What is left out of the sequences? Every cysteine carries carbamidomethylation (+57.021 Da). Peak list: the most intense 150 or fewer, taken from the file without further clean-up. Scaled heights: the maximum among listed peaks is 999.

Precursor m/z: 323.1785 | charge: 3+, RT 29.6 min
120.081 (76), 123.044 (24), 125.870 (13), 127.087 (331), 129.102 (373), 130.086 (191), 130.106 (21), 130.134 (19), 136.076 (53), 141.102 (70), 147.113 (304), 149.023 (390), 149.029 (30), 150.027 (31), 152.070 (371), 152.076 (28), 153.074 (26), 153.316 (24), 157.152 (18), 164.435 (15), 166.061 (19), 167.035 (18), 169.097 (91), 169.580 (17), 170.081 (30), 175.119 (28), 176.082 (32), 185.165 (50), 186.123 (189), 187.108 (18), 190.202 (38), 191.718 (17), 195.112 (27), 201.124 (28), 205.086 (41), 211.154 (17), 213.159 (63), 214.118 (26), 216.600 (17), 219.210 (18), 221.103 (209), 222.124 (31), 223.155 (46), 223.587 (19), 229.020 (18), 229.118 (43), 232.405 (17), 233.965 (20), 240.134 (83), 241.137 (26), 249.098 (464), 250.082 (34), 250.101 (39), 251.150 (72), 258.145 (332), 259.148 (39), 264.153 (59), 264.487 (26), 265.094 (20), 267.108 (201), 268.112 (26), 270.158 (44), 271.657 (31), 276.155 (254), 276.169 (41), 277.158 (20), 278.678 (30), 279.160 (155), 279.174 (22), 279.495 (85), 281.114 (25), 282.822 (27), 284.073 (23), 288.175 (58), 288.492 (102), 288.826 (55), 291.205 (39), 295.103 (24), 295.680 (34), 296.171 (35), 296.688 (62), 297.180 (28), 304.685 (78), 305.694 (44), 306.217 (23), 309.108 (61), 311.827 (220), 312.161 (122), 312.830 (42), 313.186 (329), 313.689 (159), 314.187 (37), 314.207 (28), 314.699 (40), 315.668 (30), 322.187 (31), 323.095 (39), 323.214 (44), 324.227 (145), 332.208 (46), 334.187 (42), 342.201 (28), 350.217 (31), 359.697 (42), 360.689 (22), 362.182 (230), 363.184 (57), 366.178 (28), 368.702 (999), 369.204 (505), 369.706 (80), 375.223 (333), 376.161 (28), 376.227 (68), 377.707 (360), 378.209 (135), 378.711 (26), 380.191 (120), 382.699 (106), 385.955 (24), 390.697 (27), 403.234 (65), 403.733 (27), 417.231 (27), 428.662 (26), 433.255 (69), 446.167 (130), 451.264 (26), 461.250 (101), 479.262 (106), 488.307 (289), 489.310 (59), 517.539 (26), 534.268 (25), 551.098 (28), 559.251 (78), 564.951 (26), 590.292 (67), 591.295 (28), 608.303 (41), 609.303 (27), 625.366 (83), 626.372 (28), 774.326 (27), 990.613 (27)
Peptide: NVEHLVEK 0.99
Error: +0.2 ppm; Explained intensity: 47%; Backbone bonds with an ion: 6 of 7; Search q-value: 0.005; Protein's organism: Candida albicans; Observed mass: 966.514 Da; Residues whose order the peaks leave open: N1-V2
Fragment matches: y1-H2O 129.102; y1-NH3 130.086; y1-H2O isotope 130.106; y1 147.113; a2 186.123; b2 214.118; y2-H2O 258.145; y2-H2O isotope 259.148; y2 276.155; y2 isotope 277.158; y5 2+ 313.186; y5 2+ isotope 313.689; internal-LVE 342.201; internal-HLV 350.217; internal-EHL-H2O 362.182; internal-EHL-H2O isotope 363.184; internal-VEH 366.178; y6-H2O 2+ 368.702; y6-H2O 2+ isotope 369.204; y6-H2O 2+ 2nd isotope 369.706; y3 375.223; y3 isotope 376.227; y6 2+ 377.707; y6 2+ isotope 378.209; y6 2+ 2nd isotope 378.711; internal-EHL 380.191; internal-VEHL 479.262; y4 488.307; y4 isotope 489.310; y5 625.366; y5 isotope 626.372

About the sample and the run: Organism(s): Candida albicans. Sample conditions: strain: SC5314; material: biofilm-derived extracellular vesicles; medium: RPMI 1640 with HEPES; time: 48 h biofilm growth. The proteins underwent trypsin digestion. Mass spectrometer: Q Exactive HF.